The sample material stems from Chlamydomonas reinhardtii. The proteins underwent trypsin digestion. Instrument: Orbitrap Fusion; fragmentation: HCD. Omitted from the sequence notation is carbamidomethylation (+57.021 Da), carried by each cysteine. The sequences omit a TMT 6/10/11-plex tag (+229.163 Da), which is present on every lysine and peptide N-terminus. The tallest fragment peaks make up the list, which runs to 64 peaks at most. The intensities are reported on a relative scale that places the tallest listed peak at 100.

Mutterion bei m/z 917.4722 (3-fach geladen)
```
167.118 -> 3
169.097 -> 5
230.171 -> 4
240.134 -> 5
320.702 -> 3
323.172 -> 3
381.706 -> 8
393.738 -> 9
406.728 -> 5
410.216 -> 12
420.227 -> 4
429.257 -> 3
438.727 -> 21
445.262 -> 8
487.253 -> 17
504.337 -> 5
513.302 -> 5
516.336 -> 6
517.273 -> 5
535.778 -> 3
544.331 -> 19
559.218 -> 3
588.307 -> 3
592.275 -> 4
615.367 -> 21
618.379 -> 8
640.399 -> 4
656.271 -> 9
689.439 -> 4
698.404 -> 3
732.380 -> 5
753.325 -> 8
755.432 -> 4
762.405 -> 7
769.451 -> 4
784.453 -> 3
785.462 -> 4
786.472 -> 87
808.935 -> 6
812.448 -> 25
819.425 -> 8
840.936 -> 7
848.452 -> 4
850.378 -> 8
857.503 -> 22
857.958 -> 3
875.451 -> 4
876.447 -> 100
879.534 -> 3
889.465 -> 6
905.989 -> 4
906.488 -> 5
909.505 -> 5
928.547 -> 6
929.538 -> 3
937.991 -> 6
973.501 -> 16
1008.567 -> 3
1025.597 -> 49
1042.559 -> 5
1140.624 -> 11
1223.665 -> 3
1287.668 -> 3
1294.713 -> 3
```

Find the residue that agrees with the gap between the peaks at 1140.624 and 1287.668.
The spacing of 147.044 matches methionine (M) with oxidation, whose residue mass is 147.035.

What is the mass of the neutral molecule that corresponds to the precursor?
By the relation M = (m/z − 1.00728) × 3, M is 2749.395 Da.

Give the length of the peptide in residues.
The peptide is 24 residues long.

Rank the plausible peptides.
  GSAVAM(ox)GGPPPPQAM(ox)DPAAPANKQ 0.99

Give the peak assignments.
int(PA) at 169.097, cleaved tag at 230.171, int(PAA) at 240.134, int(PPQ) at 323.172, y5++ at 393.738, int(PPPQ) at 420.227, y6++ at 429.257, b3 at 445.262, y2 at 504.337, y8++ at 513.302, a4 at 516.336, b4 at 544.331, int(PQAM(ox)D) at 559.218, b5 at 615.367, y3 at 618.379, int(PANK) at 640.399, int(PPQAM(ox)D) at 656.271, b6-CH4SO at 698.404, b7-CH4SO at 755.432, b6 at 762.405, y5 at 786.472, y14-CH4SO++ at 808.935, b8-CH4SO at 812.448, b7 at 819.425, y14++ at 840.936, a8 at 848.452, y6 at 857.503, b8 at 876.447, y15++ at 889.465, y16-CH4SO++ at 905.989, y16-CH4SO++ isotope at 906.488, b9-CH4SO at 909.505, y7 at 928.547, y16++ at 937.991, b9 at 973.501, y8-NH3 at 1008.567, y8 at 1025.597, y9 at 1140.624, y10-CH4SO at 1223.665, y10 at 1287.668

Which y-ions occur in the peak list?
y2, y3, y5, y6, y7, y8, y9, y10, y14, y15 and y16.

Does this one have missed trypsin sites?
Count: 1. Location: after K23.

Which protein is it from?
Detergent resistant membrane protein-2 (Q1ALD6), residues 128 to 151; number of other genes with the same peptide: 1.